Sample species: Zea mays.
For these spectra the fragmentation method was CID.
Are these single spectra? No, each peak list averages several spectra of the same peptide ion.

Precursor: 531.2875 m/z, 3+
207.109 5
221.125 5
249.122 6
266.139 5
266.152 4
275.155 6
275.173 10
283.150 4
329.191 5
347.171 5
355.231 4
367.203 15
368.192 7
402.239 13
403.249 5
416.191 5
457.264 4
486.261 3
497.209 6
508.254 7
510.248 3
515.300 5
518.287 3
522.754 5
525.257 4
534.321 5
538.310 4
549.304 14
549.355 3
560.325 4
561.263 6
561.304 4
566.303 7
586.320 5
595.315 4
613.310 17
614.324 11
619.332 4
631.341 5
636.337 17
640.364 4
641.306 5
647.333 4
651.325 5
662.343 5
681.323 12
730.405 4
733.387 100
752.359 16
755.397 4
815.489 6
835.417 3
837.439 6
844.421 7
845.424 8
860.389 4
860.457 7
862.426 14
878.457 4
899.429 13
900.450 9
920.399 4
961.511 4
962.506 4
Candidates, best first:
* VFTPSVVEPSFGIGR	fairly confident
PTMs: none | Molecular formula: C74H114N18O21 | Share of listed intensity explained: 49% | Bond coverage: 6 of 14
Assigned peaks: internal FT-CO = 221.125; internal FT = 249.122; y5^2 = 275.155; y7^2 = 367.203; y4 = 402.239; y4 iso1 = 403.249; y5 = 549.304; b6-H2O = 613.310; y12-NH3^2 = 614.324; b6 = 631.341; y6 = 636.337; b7 = 730.405; y7 = 733.387; y8-H2O = 844.421; y8 = 862.426; y9 = 961.511; y9 iso1 = 962.506